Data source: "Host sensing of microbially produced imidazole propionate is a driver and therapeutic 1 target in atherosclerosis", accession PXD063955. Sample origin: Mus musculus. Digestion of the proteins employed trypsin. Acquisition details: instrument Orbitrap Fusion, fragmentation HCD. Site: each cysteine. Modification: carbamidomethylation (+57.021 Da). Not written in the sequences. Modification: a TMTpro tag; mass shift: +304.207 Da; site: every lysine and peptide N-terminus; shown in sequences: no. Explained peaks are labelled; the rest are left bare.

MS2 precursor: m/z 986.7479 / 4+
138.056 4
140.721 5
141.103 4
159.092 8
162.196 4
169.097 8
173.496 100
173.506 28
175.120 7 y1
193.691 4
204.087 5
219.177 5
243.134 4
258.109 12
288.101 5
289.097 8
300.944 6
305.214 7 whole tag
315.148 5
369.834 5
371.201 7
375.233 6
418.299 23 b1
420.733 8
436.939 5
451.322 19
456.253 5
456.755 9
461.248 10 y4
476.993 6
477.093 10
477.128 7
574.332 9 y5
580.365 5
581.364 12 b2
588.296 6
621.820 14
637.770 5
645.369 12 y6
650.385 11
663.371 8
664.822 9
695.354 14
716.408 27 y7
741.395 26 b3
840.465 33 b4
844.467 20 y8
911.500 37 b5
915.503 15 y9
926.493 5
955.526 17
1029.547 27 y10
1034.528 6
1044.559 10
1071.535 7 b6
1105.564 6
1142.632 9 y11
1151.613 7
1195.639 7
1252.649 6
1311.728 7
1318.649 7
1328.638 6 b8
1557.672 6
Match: IYCVACQELDSDVDKDNPALNAQAALSQAR, very strong
Molecular formula: C154[13C]14H273N43[15N]4O57S2 | Intensity explained: 39% | Order not shown by the fragments: Q7-E8, L9-A19, S27-A29